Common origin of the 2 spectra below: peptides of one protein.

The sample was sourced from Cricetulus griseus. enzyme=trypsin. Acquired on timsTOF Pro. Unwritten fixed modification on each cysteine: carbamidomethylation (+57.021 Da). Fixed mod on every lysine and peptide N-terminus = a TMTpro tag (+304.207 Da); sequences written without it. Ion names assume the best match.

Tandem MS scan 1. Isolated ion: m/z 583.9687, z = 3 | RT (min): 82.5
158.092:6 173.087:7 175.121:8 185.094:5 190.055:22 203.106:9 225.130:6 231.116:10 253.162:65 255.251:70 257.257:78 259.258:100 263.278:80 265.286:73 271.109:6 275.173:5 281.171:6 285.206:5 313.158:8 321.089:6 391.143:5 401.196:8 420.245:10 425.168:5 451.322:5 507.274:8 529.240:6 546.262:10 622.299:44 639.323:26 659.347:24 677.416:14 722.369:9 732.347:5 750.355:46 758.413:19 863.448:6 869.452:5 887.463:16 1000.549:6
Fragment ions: y1 = 175.121, y4 = 546.262, y5 = 659.347, y6 = 758.413, y7 = 887.463, y8 = 1000.549, b1 = 420.245, b2 = 507.274, b3 = 622.299, b4 = 750.355, b5 = 863.448, y1-NH3 = 158.092, y4-NH3 = 529.240, y7-H2O = 869.452, b4-H2O = 732.347, a4 = 722.369
Possible peptides:
- DSDQLEVIQENR, almost certain

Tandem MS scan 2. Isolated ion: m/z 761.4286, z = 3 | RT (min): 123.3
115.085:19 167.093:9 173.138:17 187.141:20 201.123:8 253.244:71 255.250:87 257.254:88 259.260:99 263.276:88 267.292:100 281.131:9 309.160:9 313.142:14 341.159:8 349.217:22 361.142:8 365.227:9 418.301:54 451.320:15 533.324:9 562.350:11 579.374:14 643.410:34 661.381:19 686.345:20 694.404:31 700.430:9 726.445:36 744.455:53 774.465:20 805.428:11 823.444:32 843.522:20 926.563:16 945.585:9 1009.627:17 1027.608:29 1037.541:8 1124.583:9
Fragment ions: y1 = 451.320, y2 = 579.374, y3 = 694.404, y4 = 823.444, y6 = 1037.541, y7 = 1124.583, b1 = 418.301, b3 = 643.410, b4 = 744.455, b5 = 843.522, y2-NH3 = 562.350, y4-H2O = 805.428, b4-H2O = 726.445, b6-H2O = 926.563, b7-H2O = 1027.608
Possible peptides:
- LPQTVTTLSDVEDQK, almost certain

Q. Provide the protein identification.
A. E3 ubiquitin-protein ligase UBR4 isoform X2 (Ubr4, A0A9J7FF48).